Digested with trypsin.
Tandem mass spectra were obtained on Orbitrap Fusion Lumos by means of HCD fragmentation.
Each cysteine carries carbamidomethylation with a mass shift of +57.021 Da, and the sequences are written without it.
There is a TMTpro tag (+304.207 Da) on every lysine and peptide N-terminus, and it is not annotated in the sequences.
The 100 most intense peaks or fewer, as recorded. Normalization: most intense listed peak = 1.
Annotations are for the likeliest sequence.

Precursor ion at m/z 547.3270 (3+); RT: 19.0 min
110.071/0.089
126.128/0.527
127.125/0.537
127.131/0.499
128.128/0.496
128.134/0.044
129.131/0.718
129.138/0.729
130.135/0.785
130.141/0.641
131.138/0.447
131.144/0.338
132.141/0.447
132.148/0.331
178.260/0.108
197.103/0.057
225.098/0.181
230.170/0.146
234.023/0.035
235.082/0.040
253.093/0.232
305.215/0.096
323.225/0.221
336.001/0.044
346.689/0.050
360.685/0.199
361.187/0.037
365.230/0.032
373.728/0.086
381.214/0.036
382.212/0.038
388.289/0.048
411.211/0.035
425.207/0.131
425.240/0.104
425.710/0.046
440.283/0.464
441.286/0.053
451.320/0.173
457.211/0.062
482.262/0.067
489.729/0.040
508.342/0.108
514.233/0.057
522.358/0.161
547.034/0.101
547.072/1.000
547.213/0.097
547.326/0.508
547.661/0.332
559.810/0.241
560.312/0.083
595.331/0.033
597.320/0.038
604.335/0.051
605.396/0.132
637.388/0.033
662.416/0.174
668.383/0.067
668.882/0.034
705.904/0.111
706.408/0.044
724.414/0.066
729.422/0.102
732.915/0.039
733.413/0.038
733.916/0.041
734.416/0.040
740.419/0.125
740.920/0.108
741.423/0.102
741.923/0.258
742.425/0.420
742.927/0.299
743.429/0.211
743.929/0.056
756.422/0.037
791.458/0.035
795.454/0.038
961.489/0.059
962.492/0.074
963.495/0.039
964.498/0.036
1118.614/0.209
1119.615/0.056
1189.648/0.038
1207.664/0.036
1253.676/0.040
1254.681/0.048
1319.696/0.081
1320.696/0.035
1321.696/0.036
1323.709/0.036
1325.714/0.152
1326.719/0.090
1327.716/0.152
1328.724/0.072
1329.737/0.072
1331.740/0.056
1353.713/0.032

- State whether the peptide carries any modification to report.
  Modifications to report: none.

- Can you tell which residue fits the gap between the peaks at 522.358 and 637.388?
  It works out to 115.030, which fits aspartate (D) (residue mass 115.027).

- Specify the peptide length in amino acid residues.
  10 amino acid residues.

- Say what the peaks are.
  126.128 → reporter
127.125 → reporter
127.131 → reporter
128.128 → reporter
128.134 → reporter
129.131 → reporter
129.138 → reporter
130.135 → reporter
130.141 → reporter
131.138 → reporter
131.144 → reporter
132.141 → reporter
132.148 → reporter
305.215 → cleaved tag
373.728 → b4^2
451.320 → y1
522.358 → y2
547.326 → precursor^3
547.661 → precursor^3 iso1
559.810 → b8^2
560.312 → b8^2 iso1
595.331 → b9^2
637.388 → y3
706.408 → y4-H2O
724.414 → y4
729.422 → b4-NH3
795.454 → y5
1118.614 → b8
1119.615 → b8 iso1
1189.648 → b9

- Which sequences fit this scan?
  VRGEVASDAK
Match confidence: near certain

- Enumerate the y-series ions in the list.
  y1, y2, y3, y4 and y5.

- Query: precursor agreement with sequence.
  We calculate m/z 547.3256, so the error is +2.5 ppm.

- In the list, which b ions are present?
  b4, b8 and b9.